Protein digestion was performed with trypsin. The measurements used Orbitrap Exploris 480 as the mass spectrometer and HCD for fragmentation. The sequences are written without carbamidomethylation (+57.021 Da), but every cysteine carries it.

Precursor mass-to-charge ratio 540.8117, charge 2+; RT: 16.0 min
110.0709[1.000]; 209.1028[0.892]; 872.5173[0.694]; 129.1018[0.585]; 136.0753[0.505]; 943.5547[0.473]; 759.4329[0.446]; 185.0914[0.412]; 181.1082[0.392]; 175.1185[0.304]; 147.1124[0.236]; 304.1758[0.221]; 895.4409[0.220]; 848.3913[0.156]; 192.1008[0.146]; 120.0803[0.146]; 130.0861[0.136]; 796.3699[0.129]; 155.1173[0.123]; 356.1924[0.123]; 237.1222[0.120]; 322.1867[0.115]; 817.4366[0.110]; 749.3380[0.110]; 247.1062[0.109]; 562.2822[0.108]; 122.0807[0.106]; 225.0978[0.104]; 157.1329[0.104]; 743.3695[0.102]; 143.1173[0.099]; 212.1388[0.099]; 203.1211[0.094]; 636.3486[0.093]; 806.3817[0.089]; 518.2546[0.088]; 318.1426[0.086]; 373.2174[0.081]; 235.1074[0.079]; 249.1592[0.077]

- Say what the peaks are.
  110.0709: Imm-H | 175.1185: y1 | 181.1082: a2 | 209.1028: b2 | 304.1758: b3-H2O | 322.1867: b3 | 356.1924: y3-NH3 | 373.2174: y3 | 759.4329: y7 | 872.5173: y8 | 943.5547: y9

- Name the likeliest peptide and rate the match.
  HAISTVVPTR, probability 99%

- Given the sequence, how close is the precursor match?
  The calculated value is m/z 540.8116, and the resulting error is +0.1 ppm.

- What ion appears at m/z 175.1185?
  The m/z 175.1185 peak is y1, meaning the last residue (R), charge 1+.

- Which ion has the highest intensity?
  Identity of m/z 110.0709: Imm-H - the immonium ion of histidine.

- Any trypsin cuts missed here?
  None.